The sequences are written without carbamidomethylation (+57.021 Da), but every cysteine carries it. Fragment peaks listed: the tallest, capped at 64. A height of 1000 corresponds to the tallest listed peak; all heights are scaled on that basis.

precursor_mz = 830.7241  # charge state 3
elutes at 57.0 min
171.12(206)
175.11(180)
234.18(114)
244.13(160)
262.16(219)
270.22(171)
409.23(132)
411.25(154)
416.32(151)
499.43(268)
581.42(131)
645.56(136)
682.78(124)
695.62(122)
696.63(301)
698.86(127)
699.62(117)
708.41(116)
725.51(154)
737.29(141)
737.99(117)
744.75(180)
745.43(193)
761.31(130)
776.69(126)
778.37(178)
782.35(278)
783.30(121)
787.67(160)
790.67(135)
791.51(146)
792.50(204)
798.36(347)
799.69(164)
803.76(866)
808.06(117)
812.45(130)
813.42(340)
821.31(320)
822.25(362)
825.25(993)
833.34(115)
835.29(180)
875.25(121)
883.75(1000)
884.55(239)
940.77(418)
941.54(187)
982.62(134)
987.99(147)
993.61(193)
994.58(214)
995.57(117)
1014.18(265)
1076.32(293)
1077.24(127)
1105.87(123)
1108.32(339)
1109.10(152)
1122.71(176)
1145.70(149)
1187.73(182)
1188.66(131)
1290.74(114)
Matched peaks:
175.11 y1
499.43 y4
581.42 y9++
1290.74 y10
696.63 y11++
778.37 y12++
835.29 y13++
883.75 y14++
940.77 y15++
1014.18 y16++
1108.32 y18++
822.25 b7
Top hit: QM[Oxidation]STM[Oxidation]NPNYTEFRFPDVKPR
Confidence: near certain
Competing matches: none in contention
Chemical formula: C108H164N30O34S2; Intensity explained: 27%; Bond coverage: 11 of 19; Residues whose order the peaks leave open: Q1-M2, S3-T4, F12-D16, V17-P19

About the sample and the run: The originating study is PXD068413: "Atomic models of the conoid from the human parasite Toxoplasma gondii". Sample species: Toxoplasma gondii. Digestion: trypsin. For these measurements the instrument was Orbitrap Eclipse. The fragment scans are low resolution (about ±0.5 m/z).